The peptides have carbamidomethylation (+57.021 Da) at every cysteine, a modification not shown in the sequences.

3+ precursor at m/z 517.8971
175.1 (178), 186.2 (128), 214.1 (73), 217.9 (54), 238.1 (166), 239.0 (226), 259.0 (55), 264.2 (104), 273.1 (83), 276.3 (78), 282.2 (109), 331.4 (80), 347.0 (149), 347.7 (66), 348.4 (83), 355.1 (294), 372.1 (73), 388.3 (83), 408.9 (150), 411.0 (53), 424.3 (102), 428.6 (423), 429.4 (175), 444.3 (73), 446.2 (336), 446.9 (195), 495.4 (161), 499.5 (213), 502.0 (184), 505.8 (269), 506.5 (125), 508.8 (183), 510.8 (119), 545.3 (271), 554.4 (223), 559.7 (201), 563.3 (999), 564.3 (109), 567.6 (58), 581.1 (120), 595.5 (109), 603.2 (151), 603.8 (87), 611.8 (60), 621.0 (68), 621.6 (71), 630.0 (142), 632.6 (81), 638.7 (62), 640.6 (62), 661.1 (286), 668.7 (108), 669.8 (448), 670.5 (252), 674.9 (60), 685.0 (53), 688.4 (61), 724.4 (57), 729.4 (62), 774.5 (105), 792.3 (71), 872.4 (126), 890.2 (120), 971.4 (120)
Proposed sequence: NVIHGS[Phospho]DSVESATR, probability 0.95
Mods: phosphorylation on S6; Monoisotopic mass: 1550.6726 Da; Precursor mass error: -2.0 ppm; Intensity explained: 38%; Bond coverage: 8 of 13; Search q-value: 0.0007; Neutral mass: 1550.669 Da; Residues whose order the peaks leave open: N1-V2, I3-S6, D7-S8
Peak assignments: y1 = 175.1; y2 = 276.3; y3 = 347.0; y5 = 563.3; y5^2 = 282.2; y12^2 = 669.8; b2 = 214.1; b6 = 688.4; b8 = 890.2; b9^2 = 495.4; b10^2 = 559.7; b11^2 = 603.2; b12^2 = 638.7; y12-H3PO4^2 = 621.0; b8-H3PO4 = 792.3; b9-H2O = 971.4; b10-H3PO4^2 = 510.8; b11-H3PO4^2 = 554.4; b13-H3PO4^2 = 640.6; a2 = 186.2; y5+i = 564.3

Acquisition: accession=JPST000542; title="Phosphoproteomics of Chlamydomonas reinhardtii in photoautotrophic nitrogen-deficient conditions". Experimental condition: organism: Chlamydomonas reinhardtii; material: cells; medium: photoautotrophic, nitrogen-deficient, air with 5% CO2. Protease: trypsin. Instrument: LTQ Orbitrap. Fragment m/z values are accurate only to about 0.5.